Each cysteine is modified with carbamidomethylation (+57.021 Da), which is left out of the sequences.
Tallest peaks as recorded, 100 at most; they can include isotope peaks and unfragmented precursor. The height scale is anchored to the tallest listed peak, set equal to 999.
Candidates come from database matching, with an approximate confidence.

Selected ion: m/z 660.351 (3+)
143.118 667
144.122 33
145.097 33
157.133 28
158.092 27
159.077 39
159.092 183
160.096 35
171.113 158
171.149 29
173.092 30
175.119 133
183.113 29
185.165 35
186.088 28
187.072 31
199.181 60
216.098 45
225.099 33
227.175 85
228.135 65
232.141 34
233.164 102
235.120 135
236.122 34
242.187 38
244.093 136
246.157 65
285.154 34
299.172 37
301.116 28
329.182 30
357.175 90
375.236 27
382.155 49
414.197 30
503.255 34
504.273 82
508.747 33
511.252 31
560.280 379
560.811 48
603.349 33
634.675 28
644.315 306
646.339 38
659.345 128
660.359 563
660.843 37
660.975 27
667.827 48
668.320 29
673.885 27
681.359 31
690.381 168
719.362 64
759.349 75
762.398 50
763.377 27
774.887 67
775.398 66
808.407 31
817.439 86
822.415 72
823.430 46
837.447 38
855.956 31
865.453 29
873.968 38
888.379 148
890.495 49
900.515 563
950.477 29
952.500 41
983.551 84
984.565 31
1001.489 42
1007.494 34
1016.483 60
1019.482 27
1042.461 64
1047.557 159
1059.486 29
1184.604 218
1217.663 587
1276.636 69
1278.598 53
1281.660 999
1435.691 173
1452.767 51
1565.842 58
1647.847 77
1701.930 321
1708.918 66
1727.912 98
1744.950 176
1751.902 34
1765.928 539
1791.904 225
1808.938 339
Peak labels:
143.118 a2+
144.122 a2+ M+1
158.092 y1-NH3+
159.077 internal-GE-CO
171.113 b2+
175.119 y1+
187.072 internal-GE
228.135 b3+
235.120 internal-PH
236.122 internal-PH M+1
244.093 internal-GGE
285.154 b4+
357.175 internal-LGGE
375.236 y3+
382.155 internal-PHM[+15.9949]
414.197 b5+
504.273 y4+
603.349 y5+
681.359 b7-NH3+
690.381 y6+
900.515 y8+
952.500 y17-H2O++
983.551 y9-CH4SO+
1047.557 y9+
1184.604 y10+
1217.663 y11-CH4SO+
1281.660 y11+
1452.767 y12+
1565.842 y13+
1751.902 y15+
1791.904 y16-NH3+
1808.938 y16+
Match: GLGGELK[+43.0058]PHM[+15.9949]PLSVEVTR [90%]
Molecular formula: C85H143N25O27S | Calculated monoisotopic mass: 1978.0306 Da | Bonds covered: 14 of 17 | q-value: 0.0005 | Protein: Aconitate hydratase A (acnA, Q9I3F5) | Location: 856-873 | Protein's organism: Pseudomonas aeruginosa | Residues whose order the peaks leave open: G1-L2, P11-L12, V16-T17

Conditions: Origin (species): Pseudomonas aeruginosa BWHPSA046. Sample details: strain: PAO1; material: total cell lysate; extract: streptavidin enrichment of desthiobiotin-clicked proteins. The peptides result from digestion with trypsin. Instrument for these spectra: Q Exactive Plus. The peak lists were processed by MaxQuant, which moves fragments of known charge to their 1+ m/z.